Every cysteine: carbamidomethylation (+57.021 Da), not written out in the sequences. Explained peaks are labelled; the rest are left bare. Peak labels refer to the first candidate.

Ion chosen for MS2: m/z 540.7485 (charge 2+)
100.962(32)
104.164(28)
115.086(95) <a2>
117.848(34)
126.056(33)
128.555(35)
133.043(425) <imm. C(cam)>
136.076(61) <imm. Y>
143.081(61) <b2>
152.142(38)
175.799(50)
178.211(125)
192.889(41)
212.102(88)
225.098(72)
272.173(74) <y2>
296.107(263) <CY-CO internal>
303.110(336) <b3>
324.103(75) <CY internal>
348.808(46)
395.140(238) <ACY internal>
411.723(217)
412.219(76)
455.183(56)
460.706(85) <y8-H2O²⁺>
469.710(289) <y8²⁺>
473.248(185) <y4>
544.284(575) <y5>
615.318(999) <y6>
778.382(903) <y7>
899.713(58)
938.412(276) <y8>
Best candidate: AACYAANSPR 0.99
Modified residues: only the fixed ones
Mass error: +0.6 ppm
Matched intensity: 83%
Bonds covered: 6 of 9
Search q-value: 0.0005
Residues the ladder does not order: N7-S8, P9-R10

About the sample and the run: Recorded for this sample: run type: standard; material: synthetic tryptic peptide pool. Fragment spectra were generated by HCD and measured on Orbitrap Fusion ETD. Origin: chemical peptide synthesis.